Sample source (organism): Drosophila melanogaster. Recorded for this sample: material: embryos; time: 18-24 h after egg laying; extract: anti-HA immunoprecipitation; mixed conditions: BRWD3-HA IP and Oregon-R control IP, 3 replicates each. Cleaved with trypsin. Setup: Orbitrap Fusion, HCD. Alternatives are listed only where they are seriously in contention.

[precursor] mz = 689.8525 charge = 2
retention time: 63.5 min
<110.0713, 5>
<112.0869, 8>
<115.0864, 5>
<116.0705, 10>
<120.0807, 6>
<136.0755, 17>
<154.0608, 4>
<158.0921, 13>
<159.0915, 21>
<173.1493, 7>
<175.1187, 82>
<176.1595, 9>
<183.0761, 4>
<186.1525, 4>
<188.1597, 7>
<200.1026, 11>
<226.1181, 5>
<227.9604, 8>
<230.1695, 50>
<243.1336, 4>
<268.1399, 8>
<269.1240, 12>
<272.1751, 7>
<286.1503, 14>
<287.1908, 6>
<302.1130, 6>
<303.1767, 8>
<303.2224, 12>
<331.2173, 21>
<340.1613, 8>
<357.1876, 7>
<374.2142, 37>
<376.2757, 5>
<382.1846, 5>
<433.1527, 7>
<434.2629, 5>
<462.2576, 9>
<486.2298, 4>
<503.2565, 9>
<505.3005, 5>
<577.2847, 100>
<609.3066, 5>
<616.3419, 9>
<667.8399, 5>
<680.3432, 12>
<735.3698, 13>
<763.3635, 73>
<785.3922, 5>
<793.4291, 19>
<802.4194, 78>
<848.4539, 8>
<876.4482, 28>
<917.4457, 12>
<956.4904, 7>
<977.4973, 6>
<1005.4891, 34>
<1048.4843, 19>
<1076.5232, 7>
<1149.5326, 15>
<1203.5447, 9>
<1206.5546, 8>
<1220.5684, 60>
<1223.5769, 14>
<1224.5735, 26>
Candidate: [TMT6plex]-TMDWIEAQR, 0.99
Modified residues: a TMT 6/10/11-plex tag on the N-terminus
Molecular formula: C57[13C]4H96N15[15N]O18S
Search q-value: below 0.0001
Protein's organism: Drosophila melanogaster
Order taken from the database: none
Peak labels:
y1	175.1187
y2	303.1767
y3	374.2142
y4	503.2565
y5	616.3419
y6	802.4194
y7	917.4457
y8	1048.4843
b1	331.2173
b2	462.2576
b3	577.2847
b4	763.3635
b5	876.4482
b6	1005.4891
b7	1076.5232
y1-NH3	158.0921
y2-NH3	286.1503
y3-NH3	357.1876
y4-NH3	486.2298
y6-NH3	785.3922
a1	303.2224
a2	434.2629
a4	735.3698
a5	848.4539
a6	977.4973
int AQ	200.1026
int IE	243.1336
int DW	302.1130
int MDW	433.1527
immonium R-NH3	112.0869
immonium W	159.0915
tag ion	230.1695